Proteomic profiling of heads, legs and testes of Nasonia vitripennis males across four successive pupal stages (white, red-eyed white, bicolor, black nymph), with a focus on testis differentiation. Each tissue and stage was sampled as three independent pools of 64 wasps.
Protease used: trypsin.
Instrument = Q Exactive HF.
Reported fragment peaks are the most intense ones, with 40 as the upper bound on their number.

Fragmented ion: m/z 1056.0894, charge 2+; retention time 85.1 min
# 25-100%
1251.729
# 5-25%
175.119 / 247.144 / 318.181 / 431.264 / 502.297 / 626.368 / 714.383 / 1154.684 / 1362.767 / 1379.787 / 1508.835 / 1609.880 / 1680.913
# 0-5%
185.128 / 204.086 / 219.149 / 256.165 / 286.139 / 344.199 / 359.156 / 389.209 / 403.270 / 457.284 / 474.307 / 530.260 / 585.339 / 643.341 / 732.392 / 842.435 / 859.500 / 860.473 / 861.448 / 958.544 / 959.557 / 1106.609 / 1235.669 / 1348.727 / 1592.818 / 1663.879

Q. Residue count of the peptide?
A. Length: 19 residues.

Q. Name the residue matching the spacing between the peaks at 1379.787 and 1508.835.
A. Here the gap is 129.048, a match for glutamate (E) with its residue mass of 129.043.

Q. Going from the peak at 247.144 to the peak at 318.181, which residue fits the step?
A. The two peaks differ by 71.037; this matches alanine (A), residue mass 71.037.

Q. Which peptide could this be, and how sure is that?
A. FVALATEQPPVVEEVLTIR 99%

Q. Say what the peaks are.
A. 175.119 [y(1)], 185.128 [int(AL)], 219.149 [a(2)], 247.144 [b(2)], 256.165 [int(ALA)], 318.181 [b(3)], 359.156 [int(TEQ)], 403.270 [a(4)], 431.264 [b(4)], 474.307 [a(5)], 502.297 [b(5)], 585.339 [b(6)-H2O], 626.368 [y(11)(2+)], 714.383 [b(7)-H2O], 732.392 [b(7)], 842.435 [b(8)-H2O], 1154.684 [y(10)], 1235.669 [b(12)-NH3], 1251.729 [y(11)], 1362.767 [y(12)-NH3], 1379.787 [y(12)], 1508.835 [y(13)], 1592.818 [b(15)-NH3], 1609.880 [y(14)], 1663.879 [y(15)-NH3], 1680.913 [y(15)]

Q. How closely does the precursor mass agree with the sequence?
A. The mass error is -1.5 ppm, as the calculated m/z is 1056.0910.